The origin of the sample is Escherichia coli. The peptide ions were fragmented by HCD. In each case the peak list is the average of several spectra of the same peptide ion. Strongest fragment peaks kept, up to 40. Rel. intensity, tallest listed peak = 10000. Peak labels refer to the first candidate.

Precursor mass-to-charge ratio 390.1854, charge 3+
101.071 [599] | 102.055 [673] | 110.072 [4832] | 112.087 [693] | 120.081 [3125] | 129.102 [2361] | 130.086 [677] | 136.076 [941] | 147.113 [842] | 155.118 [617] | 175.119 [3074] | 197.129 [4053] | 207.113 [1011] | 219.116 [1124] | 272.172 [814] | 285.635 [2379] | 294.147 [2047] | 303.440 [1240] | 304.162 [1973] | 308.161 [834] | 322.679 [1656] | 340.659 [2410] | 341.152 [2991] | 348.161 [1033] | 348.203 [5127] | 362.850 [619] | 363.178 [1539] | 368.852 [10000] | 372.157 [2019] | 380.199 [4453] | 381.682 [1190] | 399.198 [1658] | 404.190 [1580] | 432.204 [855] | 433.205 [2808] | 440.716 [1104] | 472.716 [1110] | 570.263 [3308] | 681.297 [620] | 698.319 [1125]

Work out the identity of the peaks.
y1 175.119, y2 304.162, y3 433.205, y4 570.263, y4²⁺ 285.635, y5 698.319, y6²⁺ 399.198, y7²⁺ 472.716, b3 372.157, y5-NH3 681.297, y5-H2O²⁺ 340.659, y5-NH3²⁺ 341.152, y7-CH4SO²⁺ 440.716, b2-H2O 207.113, b3-CH4SO 308.161, a2 197.129, prec-CH4SO³⁺ 368.852, Q immonium 101.071, E immonium 102.055, H immonium 110.072, R-NH3 immonium 112.087

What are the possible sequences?
  E[Glu->pyro-Glu]LM[Oxidation]VQHEER [high]

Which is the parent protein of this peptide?
Cytochrome bd-I ubiquinol oxidase subunit 1 (cydA, P0ABJ9), residues 309 to 317.

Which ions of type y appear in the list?
y1, y2, y3, y4, y5, y6 and y7.

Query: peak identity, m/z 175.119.
The signal at m/z 175.119 corresponds to y1, namely the last residue (R), charge 1+.